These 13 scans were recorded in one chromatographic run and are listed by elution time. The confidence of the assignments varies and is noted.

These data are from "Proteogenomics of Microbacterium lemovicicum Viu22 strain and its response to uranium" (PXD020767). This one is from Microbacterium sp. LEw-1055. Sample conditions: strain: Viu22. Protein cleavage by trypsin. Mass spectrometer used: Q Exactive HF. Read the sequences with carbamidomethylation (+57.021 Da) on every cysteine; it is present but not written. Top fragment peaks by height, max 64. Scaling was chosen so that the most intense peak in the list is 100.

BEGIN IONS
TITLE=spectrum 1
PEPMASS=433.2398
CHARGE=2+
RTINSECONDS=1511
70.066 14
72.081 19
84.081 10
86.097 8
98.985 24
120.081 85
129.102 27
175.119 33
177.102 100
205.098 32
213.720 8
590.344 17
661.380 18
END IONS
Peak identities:
y1	175.119
y5	590.344
y6	661.380
b2	205.098
a2	177.102
V immonium	72.081
K-NH3 immonium	84.081
F immonium	120.081
Putative peptide: GFAGVMKR
Assignment confidence: more likely than not, 75%
Also possible: something unlisted (less likely, 25%)

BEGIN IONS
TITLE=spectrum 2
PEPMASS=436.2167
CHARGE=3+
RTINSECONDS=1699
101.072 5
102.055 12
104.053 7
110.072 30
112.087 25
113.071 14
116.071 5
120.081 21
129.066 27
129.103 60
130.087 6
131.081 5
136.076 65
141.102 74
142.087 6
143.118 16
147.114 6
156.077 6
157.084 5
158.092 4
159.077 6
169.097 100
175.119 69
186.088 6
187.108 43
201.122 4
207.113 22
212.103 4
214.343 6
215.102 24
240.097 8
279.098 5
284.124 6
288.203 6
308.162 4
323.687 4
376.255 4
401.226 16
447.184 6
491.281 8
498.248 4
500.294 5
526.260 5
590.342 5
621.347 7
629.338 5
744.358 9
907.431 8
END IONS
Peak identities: nothing assigned
Putative peptide: not identified

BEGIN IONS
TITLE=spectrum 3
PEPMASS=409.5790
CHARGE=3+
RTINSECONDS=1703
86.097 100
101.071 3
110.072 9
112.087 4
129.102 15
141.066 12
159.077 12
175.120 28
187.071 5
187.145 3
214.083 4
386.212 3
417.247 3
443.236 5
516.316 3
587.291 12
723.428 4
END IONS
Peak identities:
y1	175.120
y3	386.212
y4	443.236
y6	587.291
L/I immonium	86.097
R-NH3 immonium	112.087
Putative peptide: SKVVIIGSGPNR
Assignment confidence: highly likely, 85%
Also possible: something unlisted (less likely, 15%)
Formula: C53H95N17O16; Order taken from the database: S1-I6, G7-S8, P10-N11

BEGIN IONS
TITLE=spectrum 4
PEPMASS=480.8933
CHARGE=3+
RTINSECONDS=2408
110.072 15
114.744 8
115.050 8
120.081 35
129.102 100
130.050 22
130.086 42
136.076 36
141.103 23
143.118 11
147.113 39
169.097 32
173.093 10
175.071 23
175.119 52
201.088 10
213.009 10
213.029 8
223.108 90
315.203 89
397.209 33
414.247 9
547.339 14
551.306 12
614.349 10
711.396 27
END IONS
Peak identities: nothing assigned
Putative peptide: unidentified

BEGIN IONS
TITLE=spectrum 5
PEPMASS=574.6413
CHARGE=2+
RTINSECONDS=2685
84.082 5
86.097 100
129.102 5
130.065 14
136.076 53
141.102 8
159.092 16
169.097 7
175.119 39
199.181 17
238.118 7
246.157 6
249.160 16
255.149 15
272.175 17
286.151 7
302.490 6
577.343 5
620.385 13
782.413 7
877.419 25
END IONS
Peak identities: nothing assigned
Putative peptide: unidentified

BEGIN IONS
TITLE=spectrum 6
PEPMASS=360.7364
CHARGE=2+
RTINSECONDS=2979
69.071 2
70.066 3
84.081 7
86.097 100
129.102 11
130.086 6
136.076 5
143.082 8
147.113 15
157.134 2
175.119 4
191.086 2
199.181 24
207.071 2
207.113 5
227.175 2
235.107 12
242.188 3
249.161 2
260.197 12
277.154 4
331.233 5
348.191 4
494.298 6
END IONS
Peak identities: nothing assigned
Putative peptide: no confident match

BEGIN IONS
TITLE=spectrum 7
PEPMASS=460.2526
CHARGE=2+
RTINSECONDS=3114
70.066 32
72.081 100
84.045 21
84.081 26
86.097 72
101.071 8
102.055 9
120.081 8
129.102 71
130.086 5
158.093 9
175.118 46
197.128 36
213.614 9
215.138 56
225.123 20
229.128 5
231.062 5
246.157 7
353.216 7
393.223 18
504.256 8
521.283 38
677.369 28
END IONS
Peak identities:
y1	175.118
y2	246.157
y3	393.223
y4	521.283
y6	677.369
y1-NH3	158.093
y2-NH3	229.128
y4-NH3	504.256
b2-H2O	225.123
a1	102.055
a2	215.138
V immonium	72.081
E-H2O immonium	84.045
L/I immonium	86.097
Q immonium	101.071
F immonium	120.081
Putative peptide: ELGVQFAR
Assignment confidence: highly likely, 95%
Formula: C41H66N12O12; Order taken from the database: E1-L2, G3-V4

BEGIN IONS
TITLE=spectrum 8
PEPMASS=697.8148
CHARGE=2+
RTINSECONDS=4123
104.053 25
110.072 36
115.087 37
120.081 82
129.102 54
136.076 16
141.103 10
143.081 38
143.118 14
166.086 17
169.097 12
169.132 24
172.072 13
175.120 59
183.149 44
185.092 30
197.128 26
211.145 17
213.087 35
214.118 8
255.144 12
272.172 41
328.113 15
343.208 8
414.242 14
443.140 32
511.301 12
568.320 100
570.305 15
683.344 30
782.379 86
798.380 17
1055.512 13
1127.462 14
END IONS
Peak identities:
y1	175.120
y4	570.305
y6	782.379
y9	1127.462
a2	143.118
int PDD	328.113
int PDDD	443.140
F immonium	120.081
Putative peptide: VAPDDDPDFFTR
Assignment confidence: more likely than not, 75%
Also possible: something unlisted (less likely, 25%)

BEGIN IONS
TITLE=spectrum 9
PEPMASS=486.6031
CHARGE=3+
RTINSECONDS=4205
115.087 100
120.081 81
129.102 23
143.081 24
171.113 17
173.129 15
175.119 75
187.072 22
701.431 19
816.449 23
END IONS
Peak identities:
y1	175.119
y6	701.431
y7	816.449
b2	143.081
a2	115.087
int LG	171.113
int GE	187.072
Putative peptide: AALGESLDKLGLDR
Assignment confidence: highly likely, 90%
Formula: C62H108N18O22; Order taken from the database: L3-L7, K9-D13

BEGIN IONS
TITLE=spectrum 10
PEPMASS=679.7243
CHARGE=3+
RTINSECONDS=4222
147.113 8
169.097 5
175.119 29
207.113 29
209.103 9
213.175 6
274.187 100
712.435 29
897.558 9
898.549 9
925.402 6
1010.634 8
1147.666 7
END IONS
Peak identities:
y1	175.119
y2	274.187
y6	712.435
y8	897.558
y9	1010.634
a2	207.113
int AH	209.103
Putative peptide: AYKEDVLAHLGKPLIDVR
Assignment confidence: highly likely, 90%
Formula: C93H153N25O26; Order taken from the database: A1-H9, G11-K12, P13-D16

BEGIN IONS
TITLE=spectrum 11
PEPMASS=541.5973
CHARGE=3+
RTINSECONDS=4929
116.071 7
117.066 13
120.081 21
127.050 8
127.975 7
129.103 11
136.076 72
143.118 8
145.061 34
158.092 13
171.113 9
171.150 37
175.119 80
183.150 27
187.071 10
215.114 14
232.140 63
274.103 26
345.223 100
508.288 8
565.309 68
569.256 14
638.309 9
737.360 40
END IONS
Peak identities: nothing assigned
Putative peptide: unidentified

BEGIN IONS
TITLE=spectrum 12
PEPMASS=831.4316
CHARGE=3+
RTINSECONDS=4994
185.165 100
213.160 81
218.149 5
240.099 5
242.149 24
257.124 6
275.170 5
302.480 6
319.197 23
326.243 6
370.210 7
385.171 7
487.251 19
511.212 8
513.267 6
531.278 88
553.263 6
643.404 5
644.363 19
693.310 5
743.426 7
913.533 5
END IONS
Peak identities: nothing assigned
Putative peptide: not identified

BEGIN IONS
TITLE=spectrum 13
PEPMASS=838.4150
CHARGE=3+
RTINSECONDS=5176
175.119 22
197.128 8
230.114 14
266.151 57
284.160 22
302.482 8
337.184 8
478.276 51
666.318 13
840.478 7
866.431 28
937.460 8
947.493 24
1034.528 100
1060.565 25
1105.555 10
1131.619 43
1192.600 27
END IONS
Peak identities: nothing assigned
Putative peptide: not identified